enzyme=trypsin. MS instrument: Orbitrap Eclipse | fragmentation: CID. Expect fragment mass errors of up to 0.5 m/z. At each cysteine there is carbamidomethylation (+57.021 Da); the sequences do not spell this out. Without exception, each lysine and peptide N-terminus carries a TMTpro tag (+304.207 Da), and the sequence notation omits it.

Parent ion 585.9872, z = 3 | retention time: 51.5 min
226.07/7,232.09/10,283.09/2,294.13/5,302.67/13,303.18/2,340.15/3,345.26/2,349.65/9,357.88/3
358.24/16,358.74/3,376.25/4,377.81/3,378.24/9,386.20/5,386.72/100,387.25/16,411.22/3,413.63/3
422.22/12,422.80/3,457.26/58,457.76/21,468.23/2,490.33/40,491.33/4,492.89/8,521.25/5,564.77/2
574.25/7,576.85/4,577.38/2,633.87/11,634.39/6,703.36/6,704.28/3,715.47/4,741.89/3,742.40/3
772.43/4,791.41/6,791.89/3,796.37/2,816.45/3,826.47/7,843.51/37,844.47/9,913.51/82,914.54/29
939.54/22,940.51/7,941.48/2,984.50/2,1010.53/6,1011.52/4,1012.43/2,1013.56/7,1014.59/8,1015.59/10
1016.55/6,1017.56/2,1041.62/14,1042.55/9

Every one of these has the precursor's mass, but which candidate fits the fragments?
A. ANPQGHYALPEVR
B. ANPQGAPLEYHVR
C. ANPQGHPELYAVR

Option B, ANPQGAPLEYHVR. Matching b and y ions: 11 for A, 19 for B and 12 for C.

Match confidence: 99%
What each peak is: 411.22: y3, 574.25: y4, 703.36: y5, 816.45: y6, 913.51: y7, 457.26: y7++, 984.50: y8, 492.89: y8++, 1041.62: y9, 521.25: y9++, 633.87: y11++, 376.25: b1, 490.33: b2, 715.47: b4, 358.24: b4++, 772.43: b5, 386.72: b5++, 843.51: b6, 422.22: b6++, 741.89: b11++, 791.41: b12++, 826.47: b6-NH3, 491.33: b2 13C, 704.28: y5 13C, 844.47: b6 13C, 914.54: y7 13C, 1042.55: y9 13C